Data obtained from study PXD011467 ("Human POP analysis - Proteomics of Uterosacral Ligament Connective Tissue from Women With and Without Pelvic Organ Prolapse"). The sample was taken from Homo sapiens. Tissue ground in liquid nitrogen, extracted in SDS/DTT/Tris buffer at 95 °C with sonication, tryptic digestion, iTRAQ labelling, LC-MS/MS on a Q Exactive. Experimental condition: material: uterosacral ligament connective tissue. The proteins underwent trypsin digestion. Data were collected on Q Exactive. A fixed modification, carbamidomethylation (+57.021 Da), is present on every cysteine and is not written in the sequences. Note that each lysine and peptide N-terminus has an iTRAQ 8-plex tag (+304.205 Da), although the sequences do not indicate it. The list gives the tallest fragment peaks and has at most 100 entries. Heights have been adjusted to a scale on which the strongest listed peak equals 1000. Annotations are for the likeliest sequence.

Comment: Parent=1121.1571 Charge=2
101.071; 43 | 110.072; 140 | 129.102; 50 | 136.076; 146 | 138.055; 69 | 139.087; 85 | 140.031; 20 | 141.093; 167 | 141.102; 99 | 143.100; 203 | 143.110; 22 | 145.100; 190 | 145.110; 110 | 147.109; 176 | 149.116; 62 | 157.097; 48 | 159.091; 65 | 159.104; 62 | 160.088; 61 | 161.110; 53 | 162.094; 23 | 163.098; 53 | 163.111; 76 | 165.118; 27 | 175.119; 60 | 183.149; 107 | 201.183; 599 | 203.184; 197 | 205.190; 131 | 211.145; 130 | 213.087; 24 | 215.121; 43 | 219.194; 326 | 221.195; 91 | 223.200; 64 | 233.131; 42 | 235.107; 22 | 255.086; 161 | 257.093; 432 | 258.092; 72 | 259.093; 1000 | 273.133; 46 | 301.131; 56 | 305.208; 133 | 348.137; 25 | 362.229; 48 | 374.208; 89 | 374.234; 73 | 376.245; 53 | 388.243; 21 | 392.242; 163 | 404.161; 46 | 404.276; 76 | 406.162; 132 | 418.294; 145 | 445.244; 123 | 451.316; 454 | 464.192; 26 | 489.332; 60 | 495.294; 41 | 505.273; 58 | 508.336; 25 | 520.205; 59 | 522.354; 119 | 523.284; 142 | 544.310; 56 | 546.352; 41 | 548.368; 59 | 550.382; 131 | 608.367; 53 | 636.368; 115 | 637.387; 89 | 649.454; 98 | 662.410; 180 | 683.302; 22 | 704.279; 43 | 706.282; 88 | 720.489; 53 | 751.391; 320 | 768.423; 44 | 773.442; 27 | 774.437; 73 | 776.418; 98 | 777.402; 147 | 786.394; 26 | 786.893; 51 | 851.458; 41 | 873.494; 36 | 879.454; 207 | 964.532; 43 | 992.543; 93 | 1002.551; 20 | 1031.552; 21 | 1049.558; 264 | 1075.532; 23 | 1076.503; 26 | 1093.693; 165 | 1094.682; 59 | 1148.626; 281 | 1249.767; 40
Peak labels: Imm-Q 101.07, Imm-Y 136.08, PLY internal 374.21, b1 392.24, PLYA internal 445.24, y1 451.32, a2 495.29, b2-18 505.27, b2 523.28, PLYAV internal 544.31, y2 550.38, a3 608.37, b3 636.37, y3 649.45, y4 720.49, b4 751.39, a5 851.46, b5 879.45, b6 992.54, b7-18 1031.55, b7 1049.56, y7 1093.69, b8 1148.63, y9 1249.77
Best match: SMLDQLGVPLYAVVK (high)
Mods: only the fixed ones | Formula: C89[13C]14H173N23[15N]2O27S | Precursor mass error: -3.0 ppm | Explained intensity: 29% | Protein: Peroxiredoxin-like 2A (PRXL2A, Q9BRX8) | Residues: 100-114 | Taxon: Homo sapiens | Precursor neutral mass: 2240.300 Da | Order not shown by the fragments: P9-Y11